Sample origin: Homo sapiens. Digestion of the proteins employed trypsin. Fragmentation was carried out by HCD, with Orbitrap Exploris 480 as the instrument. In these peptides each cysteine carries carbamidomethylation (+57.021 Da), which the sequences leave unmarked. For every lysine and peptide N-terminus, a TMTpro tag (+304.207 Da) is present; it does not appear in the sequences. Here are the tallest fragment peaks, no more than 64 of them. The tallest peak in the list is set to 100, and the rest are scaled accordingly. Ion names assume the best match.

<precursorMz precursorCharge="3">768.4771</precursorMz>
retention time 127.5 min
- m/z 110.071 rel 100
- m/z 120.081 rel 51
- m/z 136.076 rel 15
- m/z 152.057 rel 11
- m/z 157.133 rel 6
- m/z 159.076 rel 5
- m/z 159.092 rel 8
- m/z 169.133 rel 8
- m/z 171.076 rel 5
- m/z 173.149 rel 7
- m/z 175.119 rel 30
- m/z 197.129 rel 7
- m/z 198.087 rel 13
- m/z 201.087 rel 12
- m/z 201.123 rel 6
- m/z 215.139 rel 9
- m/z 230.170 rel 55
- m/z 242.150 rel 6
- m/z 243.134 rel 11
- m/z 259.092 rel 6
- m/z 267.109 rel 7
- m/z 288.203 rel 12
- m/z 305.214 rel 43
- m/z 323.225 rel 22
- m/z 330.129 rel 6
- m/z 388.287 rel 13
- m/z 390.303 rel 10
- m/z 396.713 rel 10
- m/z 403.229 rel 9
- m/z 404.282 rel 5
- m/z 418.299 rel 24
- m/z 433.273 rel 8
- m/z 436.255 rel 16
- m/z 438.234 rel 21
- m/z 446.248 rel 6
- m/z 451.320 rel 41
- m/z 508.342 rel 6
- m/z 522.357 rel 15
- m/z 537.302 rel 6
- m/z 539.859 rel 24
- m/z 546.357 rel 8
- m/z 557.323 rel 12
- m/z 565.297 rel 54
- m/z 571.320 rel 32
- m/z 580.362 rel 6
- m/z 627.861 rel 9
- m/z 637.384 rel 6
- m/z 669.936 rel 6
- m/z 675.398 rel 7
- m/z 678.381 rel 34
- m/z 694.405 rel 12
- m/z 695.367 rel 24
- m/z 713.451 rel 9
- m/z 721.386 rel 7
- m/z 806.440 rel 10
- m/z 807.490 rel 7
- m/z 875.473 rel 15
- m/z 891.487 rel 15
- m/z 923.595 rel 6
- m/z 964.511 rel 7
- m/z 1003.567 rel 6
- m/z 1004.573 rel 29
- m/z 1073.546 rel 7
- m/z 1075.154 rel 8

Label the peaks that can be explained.
120.081 [Imm-F]; 242.150 [int ALG]; 305.214 [whole tag]; 390.303 [a1]; 418.299 [b1]; 451.320 [y1]; 522.357 [y2]; 539.859 [b4^2]; 637.384 [y3]; 669.936 [b6^2]; 694.405 [y4]; 713.451 [b7^2]; 807.490 [y5]

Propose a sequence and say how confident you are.
IKLDLFSALGDAK (0.99)

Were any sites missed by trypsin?
It contains 1, located after K2.

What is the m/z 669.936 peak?
m/z 669.936 is identified as b6^2, representing the first 6 residues (IKLDLF), charge 2+.